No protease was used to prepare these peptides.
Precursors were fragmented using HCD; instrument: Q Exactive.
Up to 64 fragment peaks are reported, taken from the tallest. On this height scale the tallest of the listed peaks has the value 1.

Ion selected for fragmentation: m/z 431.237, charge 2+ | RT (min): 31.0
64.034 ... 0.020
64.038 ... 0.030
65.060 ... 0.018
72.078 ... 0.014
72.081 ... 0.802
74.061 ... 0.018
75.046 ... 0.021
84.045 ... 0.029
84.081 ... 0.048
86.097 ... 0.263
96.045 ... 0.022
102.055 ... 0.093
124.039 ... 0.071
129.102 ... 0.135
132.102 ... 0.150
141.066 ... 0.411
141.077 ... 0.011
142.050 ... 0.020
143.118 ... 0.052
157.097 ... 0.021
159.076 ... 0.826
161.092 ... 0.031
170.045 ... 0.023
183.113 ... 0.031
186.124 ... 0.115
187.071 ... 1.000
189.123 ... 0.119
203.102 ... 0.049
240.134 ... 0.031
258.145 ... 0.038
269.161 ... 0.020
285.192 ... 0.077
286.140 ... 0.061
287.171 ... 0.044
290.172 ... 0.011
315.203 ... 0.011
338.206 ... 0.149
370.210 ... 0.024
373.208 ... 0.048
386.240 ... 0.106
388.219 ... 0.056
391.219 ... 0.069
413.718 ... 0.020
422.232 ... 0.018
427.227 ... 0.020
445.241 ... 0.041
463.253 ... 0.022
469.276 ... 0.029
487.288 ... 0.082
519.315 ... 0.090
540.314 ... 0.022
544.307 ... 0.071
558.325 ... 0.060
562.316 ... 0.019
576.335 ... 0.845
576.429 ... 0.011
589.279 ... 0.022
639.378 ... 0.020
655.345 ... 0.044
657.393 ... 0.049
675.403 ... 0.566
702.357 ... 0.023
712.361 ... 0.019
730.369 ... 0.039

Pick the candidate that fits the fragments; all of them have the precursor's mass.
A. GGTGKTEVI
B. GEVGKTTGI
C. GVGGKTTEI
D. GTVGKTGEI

Answer: B, GEVGKTTGI.

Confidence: 99%
Marked peaks: {"immonium V": 72.081, "immonium T": 74.061, "immonium E-H2O": 84.045, "immonium K-NH3": 84.081, "immonium L/I": 86.097, "immonium E": 102.055, "internal VG-CO": 129.102, "y1": 132.102, "internal VG": 157.097, "a2": 159.076, "internal GK": 186.124, "b2": 187.071, "y2": 189.123, "internal TT": 203.102, "a3": 258.145, "internal GKT-H2O": 269.161, "internal VGK": 285.192, "b3": 286.140, "internal GKT": 287.171, "y3": 290.172, "y7^2+": 338.206, "y4-H2O": 373.208, "internal VGKT": 386.240, "internal GKTT": 388.219, "y4": 391.219, "p-H2O^2+": 422.232, "y5": 519.315, "y6-H2O": 558.325, "y6": 576.335, "b7-H2O": 655.345, "y7-H2O": 657.393, "y7": 675.403, "b8-H2O": 712.361, "b8": 730.369}